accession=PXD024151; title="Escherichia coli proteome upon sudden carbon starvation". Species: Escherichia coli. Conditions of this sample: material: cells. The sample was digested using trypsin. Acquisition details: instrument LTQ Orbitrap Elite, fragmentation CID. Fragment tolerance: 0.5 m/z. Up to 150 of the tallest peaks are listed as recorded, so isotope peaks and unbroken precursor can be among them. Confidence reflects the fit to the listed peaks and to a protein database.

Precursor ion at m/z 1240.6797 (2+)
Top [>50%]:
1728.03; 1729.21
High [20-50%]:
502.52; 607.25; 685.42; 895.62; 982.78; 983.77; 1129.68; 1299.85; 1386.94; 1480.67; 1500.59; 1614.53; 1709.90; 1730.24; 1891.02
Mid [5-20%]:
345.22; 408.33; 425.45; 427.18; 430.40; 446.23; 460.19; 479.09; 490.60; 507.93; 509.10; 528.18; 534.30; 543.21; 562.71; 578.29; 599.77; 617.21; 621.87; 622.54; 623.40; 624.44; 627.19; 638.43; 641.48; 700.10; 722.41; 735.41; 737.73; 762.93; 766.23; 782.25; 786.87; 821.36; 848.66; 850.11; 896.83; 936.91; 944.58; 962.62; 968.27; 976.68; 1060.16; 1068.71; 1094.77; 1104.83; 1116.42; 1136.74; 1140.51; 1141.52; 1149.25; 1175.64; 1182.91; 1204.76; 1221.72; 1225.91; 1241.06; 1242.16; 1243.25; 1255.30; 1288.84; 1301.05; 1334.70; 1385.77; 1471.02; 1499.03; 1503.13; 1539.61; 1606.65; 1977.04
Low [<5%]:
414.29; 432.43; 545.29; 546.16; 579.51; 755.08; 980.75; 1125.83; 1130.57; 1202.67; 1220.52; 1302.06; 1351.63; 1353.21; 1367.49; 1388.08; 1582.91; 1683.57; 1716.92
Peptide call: LISEFYPEDSGLFSPLLLNVVK, probability 0.99
Mods: none | Formula: C118H182N24O34 | Theoretical neutral mass: 2479.3250 Da | Mass error: +8.0 ppm | From protein: Mannose-6-phosphate isomerase (manA, P00946) | Species: Escherichia coli | Order not fixed by the main ion series: L1-F5, P7-D9, P15-L16, L17-N19, V20-K22
Labelled peaks:
345.22	y3
425.45	b4-18
621.87	y11(2+)
685.42	y6
735.41	b6-18
895.62	y8
982.78	y9
983.77	y9+i
1094.77	b9
1129.68	y10
1130.57	y10+i
1220.52	b11-18
1299.85	y12
1301.05	y12+i
1351.63	b12
1386.94	y13
1388.08	y13+i
1480.67	b13-18
1709.90	y16-18
1728.03	y16
1729.21	y16+i
1891.02	y17